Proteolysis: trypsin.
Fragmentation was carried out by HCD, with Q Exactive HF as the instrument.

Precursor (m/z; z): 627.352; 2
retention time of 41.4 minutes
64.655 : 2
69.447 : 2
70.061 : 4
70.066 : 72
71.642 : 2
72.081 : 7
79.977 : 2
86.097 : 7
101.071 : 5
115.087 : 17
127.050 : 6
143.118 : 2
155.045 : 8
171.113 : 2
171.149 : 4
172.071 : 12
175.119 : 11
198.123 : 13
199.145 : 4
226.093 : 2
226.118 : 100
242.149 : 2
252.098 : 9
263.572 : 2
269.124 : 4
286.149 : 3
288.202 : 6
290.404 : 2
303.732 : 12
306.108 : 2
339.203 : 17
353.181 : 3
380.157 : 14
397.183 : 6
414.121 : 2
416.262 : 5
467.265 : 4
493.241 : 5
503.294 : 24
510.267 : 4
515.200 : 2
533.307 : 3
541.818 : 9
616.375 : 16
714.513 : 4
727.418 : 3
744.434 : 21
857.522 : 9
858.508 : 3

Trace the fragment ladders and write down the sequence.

In neutral form, the 2+ precursor at m/z 627.352 has a mass of 1252.689 Da.

y series from the C-terminal end, starting value H2O + H+ (19.018):
y1 175.119: +156.101 = R
y2 288.202: +113.083 = L/I
y3 416.262: +128.060 = Q
y4 503.294: +87.032 = S
y5 616.375: +113.081 = L/I
y6 744.434: +128.059 = Q
y7 857.522: +113.088 = L/I
Intact peptide (MH+) less the final y ion: 396.17 = an open gap

With a proton (1.007) as the starting point, the b ladder from the N-terminus reads:
b2 172.071: +171.064 = a gap that may be G + N (this step gives no order)
b3 269.124: +97.053 = P
b4 397.183: +128.059 = Q
b5 510.267: +113.084 = L/I

Reading, N- to C-terminus: {171.064}PQLQLSQLR (unresolved stretches are given as masses). L = Leu or Ile.

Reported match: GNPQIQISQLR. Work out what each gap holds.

The gap of 171.064 is GN, calculated 171.064.
Whole peptide: calculated 1252.689 Da, measured 1252.689.

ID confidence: very strong, 99%
Identified fragments:
m/z 70.066: imm. P
m/z 86.097: imm. L/I
m/z 101.071: imm. Q
m/z 155.045: b2-17
m/z 172.071: b2
m/z 175.119: y1
m/z 198.123: int(PQ-28)
m/z 226.118: int(PQ)
m/z 242.149: int(QI)
m/z 252.098: b3-17
m/z 269.124: b3
m/z 288.202: y2
m/z 339.203: int(PQI)
m/z 380.157: b4-17
m/z 397.183: b4
m/z 416.262: y3
m/z 493.241: b5-17
m/z 503.294: y4
m/z 510.267: b5
m/z 533.307: y9-17(2+)
m/z 541.818: y9(2+)
m/z 616.375: y5
m/z 727.418: y6-17
m/z 744.434: y6
m/z 857.522: y7